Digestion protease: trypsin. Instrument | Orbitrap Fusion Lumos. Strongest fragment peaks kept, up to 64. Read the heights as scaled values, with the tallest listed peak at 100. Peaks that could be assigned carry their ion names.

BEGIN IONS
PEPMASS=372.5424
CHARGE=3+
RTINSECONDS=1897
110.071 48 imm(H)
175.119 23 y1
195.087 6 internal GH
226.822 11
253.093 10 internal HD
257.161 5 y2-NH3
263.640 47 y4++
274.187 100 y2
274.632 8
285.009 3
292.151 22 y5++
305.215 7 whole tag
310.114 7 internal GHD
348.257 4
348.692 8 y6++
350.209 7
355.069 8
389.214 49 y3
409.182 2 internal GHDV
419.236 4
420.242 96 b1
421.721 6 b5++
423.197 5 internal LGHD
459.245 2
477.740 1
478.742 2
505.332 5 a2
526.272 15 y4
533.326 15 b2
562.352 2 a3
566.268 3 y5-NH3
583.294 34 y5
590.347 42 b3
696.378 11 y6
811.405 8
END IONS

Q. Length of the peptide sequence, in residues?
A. 7 residues long.

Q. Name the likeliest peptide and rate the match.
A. [TMTpro]-DLGHDVR, confident

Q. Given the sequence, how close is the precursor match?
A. The calculated m/z is 372.5425, so the error is -0.2 ppm.

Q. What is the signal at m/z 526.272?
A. m/z 526.272 corresponds to y4, i.e. the last 4 residues (HDVR), charge 1+.

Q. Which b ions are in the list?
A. b1, b2, b3 and b5.